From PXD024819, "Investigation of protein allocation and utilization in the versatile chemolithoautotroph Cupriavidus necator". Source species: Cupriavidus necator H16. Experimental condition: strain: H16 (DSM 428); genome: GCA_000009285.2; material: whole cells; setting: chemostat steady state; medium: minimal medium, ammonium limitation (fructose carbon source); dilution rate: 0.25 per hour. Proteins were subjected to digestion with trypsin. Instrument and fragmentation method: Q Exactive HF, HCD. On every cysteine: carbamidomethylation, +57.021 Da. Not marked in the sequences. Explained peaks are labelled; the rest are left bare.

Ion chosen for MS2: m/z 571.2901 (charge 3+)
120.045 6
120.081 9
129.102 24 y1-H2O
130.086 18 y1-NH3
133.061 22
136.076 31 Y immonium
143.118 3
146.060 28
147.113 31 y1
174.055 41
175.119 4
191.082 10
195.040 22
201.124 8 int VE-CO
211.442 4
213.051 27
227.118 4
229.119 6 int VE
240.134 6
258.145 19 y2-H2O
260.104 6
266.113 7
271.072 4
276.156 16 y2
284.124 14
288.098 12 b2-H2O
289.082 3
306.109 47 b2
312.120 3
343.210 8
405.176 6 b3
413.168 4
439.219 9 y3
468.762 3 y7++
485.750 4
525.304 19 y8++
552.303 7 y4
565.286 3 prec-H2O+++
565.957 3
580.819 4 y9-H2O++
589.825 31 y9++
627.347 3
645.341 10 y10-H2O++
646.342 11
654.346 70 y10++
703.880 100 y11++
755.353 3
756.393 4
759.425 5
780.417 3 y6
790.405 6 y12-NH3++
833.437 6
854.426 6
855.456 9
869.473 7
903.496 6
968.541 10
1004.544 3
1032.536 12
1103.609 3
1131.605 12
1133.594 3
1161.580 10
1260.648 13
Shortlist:
  DW[+3.9949]VEELRVELYEK [90%]
PTMs: oxidation to kynurenine on W2
Formula: C77H118N18O26
Explained intensity: 57%
Bond coverage: 10 of 12
Protein match: Fumarate hydratase class I (fumA, Q0K8Q6)
Protein's organism: Cupriavidus necator
Order taken from the database: D1-W2, V8-E9